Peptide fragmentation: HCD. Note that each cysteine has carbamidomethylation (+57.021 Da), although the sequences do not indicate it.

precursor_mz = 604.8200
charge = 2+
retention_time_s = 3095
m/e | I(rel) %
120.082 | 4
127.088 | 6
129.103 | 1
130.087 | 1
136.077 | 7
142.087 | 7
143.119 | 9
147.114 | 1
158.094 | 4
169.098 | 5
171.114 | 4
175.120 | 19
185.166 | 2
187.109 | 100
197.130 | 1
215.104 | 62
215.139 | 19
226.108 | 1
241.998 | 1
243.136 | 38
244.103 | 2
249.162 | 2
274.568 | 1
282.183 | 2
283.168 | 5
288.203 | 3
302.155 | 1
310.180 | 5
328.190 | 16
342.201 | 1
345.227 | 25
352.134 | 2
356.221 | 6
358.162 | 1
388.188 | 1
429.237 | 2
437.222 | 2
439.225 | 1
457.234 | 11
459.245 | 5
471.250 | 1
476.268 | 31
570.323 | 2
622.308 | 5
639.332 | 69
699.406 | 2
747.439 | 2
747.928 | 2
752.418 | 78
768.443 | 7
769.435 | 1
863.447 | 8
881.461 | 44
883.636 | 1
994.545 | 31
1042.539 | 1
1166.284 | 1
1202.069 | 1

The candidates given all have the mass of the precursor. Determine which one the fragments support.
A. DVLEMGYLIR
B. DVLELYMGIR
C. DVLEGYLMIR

Pick B, DVLELYMGIR. Ion types: b and y; matched: 8 for A, 12 for B and 8 for C.

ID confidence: probable
Explained peaks:
- y1, 175.120
- y2, 288.203
- y3, 345.227
- y4, 476.268
- y5, 639.332
- y6, 752.418
- y7, 881.461
- y8, 994.545
- b2, 215.104
- b3, 328.190
- b4, 457.234
- b5, 570.323
- y1-NH3, 158.094
- y4-NH3, 459.245
- y5-NH3, 622.308
- y7-H2O, 863.447
- b3-H2O, 310.180
- b4-H2O, 439.225
- a2, 187.109
- a4, 429.237
- int GI-CO, 143.119
- int GI, 171.114
- int LE-CO, 215.139
- int LE, 243.136
- int MGI, 302.155
- int YMG, 352.134
- int LEL, 356.221
- Y immonium, 136.077